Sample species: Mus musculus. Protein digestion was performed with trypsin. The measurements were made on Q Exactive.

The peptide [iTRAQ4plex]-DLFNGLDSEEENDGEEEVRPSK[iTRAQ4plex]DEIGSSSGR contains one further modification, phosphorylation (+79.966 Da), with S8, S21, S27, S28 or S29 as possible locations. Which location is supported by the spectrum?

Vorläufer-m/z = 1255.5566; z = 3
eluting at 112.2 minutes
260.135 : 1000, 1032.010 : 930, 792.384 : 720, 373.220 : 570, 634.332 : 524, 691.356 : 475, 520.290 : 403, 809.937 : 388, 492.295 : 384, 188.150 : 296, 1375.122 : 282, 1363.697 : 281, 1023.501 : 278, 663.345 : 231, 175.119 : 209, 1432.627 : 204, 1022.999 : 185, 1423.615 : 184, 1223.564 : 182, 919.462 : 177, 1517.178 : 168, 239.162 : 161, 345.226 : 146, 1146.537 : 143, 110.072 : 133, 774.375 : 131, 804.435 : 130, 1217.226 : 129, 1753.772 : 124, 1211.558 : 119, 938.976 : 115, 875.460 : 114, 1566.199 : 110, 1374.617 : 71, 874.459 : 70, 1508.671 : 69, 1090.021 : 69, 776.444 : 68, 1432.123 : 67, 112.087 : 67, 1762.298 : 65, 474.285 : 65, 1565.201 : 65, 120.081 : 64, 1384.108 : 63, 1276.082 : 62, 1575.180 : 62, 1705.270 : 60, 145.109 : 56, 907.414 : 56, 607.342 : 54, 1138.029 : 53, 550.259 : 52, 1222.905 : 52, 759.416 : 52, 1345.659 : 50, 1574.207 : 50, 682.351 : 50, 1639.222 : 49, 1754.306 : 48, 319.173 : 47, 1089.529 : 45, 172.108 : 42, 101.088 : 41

The site of modification is S8; the peptide is [iTRAQ4plex]-DLFNGLDS[Phospho]EEENDGEEEVRPSK[iTRAQ4plex]DEIGSSSGR. Looking at y14²⁺ at 809.937, y18²⁺ at 1032.010 and y12 at 1363.697, the match is with S8, not with S21. The signal assigned to y8 at 792.384, y14²⁺ at 809.937 and y18²⁺ at 1032.010 is compatible with S8 and not with S27. S8 fits y8 at 792.384, y14²⁺ at 809.937 and y18²⁺ at 1032.010; the alternative, S28, fails to.

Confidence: 0.99
Marked peaks:
ion	m/z
b1	260.135
y18²⁺	1032.010
y8	792.384
b2	373.220
b4	634.332
b5	691.356
b3	520.290
y14²⁺	809.937
a3	492.295
y12	1363.697
y18-NH3²⁺	1023.501
y7	663.345
y1	175.119
y25-H3PO4²⁺ 13C	1432.627
y18-H2O²⁺	1022.999
y24²⁺	1423.615
b7	919.462
y27-H3PO4²⁺	1517.178
a2	345.226
y20²⁺	1146.537
y8-H2O	774.375
b6	804.435
y16²⁺	938.976
y24-H3PO4²⁺	1374.617
y15²⁺	874.459
a6	776.444
y25-H3PO4²⁺	1432.123
imm. R-NH3	112.087
imm. F	120.081
tag ion	145.109
y9	907.414
y20-NH3²⁺	1138.029
y6	550.259
precursor-H3PO4³⁺	1222.905
y28-H3PO4²⁺	1574.207
y12²⁺	682.351
y3	319.173
y19²⁺	1089.529